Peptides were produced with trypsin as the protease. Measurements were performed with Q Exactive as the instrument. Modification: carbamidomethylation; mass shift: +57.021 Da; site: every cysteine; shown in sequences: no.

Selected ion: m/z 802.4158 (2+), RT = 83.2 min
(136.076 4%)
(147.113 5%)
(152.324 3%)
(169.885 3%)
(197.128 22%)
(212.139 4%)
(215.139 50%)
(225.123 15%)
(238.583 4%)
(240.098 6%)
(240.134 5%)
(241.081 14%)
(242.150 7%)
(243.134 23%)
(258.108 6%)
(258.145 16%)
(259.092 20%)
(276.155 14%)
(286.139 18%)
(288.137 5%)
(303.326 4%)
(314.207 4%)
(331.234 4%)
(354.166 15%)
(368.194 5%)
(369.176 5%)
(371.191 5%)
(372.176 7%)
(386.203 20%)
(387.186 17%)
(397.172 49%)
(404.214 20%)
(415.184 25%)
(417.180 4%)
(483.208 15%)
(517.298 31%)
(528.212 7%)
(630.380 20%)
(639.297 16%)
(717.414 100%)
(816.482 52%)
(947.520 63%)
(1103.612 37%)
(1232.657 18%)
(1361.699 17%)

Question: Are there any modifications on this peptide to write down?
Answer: Yes, record formylation on K5.

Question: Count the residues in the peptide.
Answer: Length: 13 residues.

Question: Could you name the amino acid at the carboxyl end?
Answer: K, lysine.

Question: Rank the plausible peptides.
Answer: ELEEK[+27.9949]MVSLLQEK
Chance of being right: 90%

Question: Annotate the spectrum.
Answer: 147.113 (y1) | 276.155 (y2) | 404.214 (y3) | 517.298 (y4) | 630.380 (y5) | 717.414 (y6) | 816.482 (y7) | 947.520 (y8) | 1103.612 (y9) | 1232.657 (y10) | 1361.699 (y11) | 243.134 (b2) | 372.176 (b3) | 258.145 (y2-H2O) | 386.203 (y3-H2O) | 387.186 (y3-NH3) | 225.123 (b2-H2O) | 354.166 (b3-H2O) | 483.208 (b4-H2O) | 639.297 (b5-H2O) | 215.139 (a2) | 240.098 (int. QE-H2O) | 241.081 (int. EE-H2O) | 242.150 (int. LQ) | 258.108 (int. QE) | 259.092 (int. EE) | 286.139 (int. EK[+27.9949]) | 288.137 (int. K[+27.9949]M) | 314.207 (int. SLL) | 371.191 (int. LQE) | 397.172 (int. EEK[+27.9949]-H2O) | 415.184 (int. EEK[+27.9949]) | 417.180 (int. EK[+27.9949]M)

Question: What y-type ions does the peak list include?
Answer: y1, y2, y3, y4, y5, y6, y7, y8, y9, y10 and y11.